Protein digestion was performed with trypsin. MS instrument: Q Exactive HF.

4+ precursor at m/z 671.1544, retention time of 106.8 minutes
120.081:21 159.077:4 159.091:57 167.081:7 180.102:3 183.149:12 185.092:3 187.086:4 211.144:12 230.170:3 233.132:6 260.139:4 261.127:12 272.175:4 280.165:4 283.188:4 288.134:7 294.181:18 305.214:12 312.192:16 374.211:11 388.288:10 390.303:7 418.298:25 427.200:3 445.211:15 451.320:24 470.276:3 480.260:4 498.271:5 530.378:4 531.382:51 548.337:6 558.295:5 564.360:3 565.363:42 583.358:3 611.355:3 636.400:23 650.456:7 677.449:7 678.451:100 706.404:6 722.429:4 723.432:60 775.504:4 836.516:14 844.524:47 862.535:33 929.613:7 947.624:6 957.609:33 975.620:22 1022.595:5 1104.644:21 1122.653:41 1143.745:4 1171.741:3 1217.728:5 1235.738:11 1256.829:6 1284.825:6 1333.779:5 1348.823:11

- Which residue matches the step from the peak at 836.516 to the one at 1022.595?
  The spacing comes out at 186.079. That corresponds to tryptophan (W), residue mass 186.079.

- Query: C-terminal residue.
  Residue: lysine (K).

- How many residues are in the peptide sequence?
  The peptide has 18 residues.

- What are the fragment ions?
  - imm. F, 120.081
- int SA, 159.077
- imm. W, 159.091
- int PS-H2O, 167.081
- int LP-CO, 183.149
- int PS, 185.092
- int LP, 211.144
- int IM[Oxidation]-CO, 233.132
- int TW-CO, 260.139
- int IM[Oxidation], 261.127
- y2 2+, 283.188
- int TW, 288.134
- int PLT-H2O, 294.181
- intact tag, 305.214
- int PLT, 312.192
- int IM[Oxidation]L, 374.211
- a1, 390.303
- b1, 418.298
- int PSIM[Oxidation], 445.211
- y1, 451.320
- int PLTW, 498.271
- b2, 531.382
- y2-NH3, 548.337
- int PSIM[Oxidation]L, 558.295
- y2, 565.363
- int PLTWL, 611.355
- y3, 636.400
- a3, 650.456
- b3, 678.451
- y4-NH3, 706.404
- y4, 723.432
- b4, 775.504
- y5, 836.516
- b5-H2O, 844.524
- b5, 862.535
- a6, 947.624
- b6-H2O, 957.609
- b6, 975.620
- y6, 1022.595
- b7-H2O, 1104.644
- b7, 1122.653
- b8-CH4SO, 1171.741
- b8-H2O, 1217.728
- b8, 1235.738
- b9-CH4SO, 1284.825
- y9, 1333.779
- b9, 1348.823

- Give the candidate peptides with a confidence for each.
  [TMTpro]-IIFPSIM[Oxidation]LLPLTWLSANK[TMTpro]
Probability: 99%

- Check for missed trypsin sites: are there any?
  Zero missed sites.

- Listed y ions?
  y1, y2, y3, y4, y5, y6 and y9.